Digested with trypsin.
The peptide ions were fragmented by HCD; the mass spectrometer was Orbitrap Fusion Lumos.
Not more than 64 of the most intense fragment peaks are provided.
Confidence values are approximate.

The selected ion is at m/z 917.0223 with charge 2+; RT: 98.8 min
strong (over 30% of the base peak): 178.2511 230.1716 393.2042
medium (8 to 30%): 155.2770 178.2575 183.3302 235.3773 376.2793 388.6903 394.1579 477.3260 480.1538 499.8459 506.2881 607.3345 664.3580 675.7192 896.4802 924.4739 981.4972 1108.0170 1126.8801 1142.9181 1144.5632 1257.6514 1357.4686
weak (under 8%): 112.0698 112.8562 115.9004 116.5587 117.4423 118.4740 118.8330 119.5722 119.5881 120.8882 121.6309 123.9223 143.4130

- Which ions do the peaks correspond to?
  y1 +K[+229.1629] = 376.2793; y2 +T = 477.3260; b1 +[+229.1629]-M[+31.9898] = 393.2042; b2 +I = 506.2881; b3 +T = 607.3345; b4 +G = 664.3580; b6 +PY = 924.4739; b7 +G = 981.4972; b8 +Y = 1144.5632; b9 +L = 1257.6514; a6 = 896.4802; cleaved tag = 230.1716

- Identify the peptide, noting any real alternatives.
  * [+229.1629]-M[+31.9898]ITGPYGYLVTK[+229.1629]: 90%

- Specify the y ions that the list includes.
  y1 and y2.